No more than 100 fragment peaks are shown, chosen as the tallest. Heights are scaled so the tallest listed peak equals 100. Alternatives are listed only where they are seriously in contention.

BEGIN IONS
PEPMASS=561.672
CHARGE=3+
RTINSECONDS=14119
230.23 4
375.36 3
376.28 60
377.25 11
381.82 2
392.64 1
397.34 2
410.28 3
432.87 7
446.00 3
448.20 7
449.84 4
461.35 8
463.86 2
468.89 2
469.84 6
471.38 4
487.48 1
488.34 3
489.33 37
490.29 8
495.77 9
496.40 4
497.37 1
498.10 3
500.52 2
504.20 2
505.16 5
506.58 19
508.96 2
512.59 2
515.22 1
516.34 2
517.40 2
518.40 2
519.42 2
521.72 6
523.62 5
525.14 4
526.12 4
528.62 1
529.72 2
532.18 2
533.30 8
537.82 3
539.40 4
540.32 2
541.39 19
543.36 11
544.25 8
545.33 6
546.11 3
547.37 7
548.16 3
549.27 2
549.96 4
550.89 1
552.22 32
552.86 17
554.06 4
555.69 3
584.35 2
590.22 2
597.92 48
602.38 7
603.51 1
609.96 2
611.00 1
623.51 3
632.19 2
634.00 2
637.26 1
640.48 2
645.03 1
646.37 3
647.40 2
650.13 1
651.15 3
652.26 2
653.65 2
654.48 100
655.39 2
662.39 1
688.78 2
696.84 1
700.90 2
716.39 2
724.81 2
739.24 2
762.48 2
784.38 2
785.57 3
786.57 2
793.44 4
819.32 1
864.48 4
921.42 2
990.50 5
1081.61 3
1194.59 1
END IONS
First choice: (tmt)-GFLVFAGC(cam)LLK(tmt)
Est. probability: 0.99
Modified residues: a TMT 6/10/11-plex tag on the N-terminus, carbamidomethylation on C8 and a TMT 6/10/11-plex tag on K11
Chemical formula: C75[13C]8H133N15[15N]2O17S
Monoisotopic mass: 1681.9995 Da
Explained intensity: 54%
Bond coverage: 8 of 10
Protein match: D-beta-hydroxybutyrate dehydrogenase, mitochondrial (Bdh1, P29147)
Taxon: Rattus norvegicus
Assigned peaks: 376.28 (y1), 377.25 (y1 iso1), 397.34 (b5^2), 410.28 (y5^2), 432.87 (b6^2), 446.00 (y6^2), 461.35 (b7^2), 471.38 (y2-H2O), 489.33 (y2), 490.29 (y2 iso1), 541.39 (b8^2), 547.37 (b3), 597.92 (b9^2), 602.38 (y3), 603.51 (y3 iso1), 646.37 (b4), 654.48 (b10^2), 793.44 (b5), 864.48 (b6), 921.42 (b7), 1081.61 (b8)

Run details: Sample: Rattus norvegicus. Sample details: strain: Han Wistar (RjHan:WI); time: 12 weeks on diet; diet: CDAA and CSAA animals mixed in one TMT plex. Enzyme: trypsin. Fragment spectra were generated by CID and measured on Orbitrap Fusion Lumos. Fragment masses are of low resolution, good to about 0.5 m/z.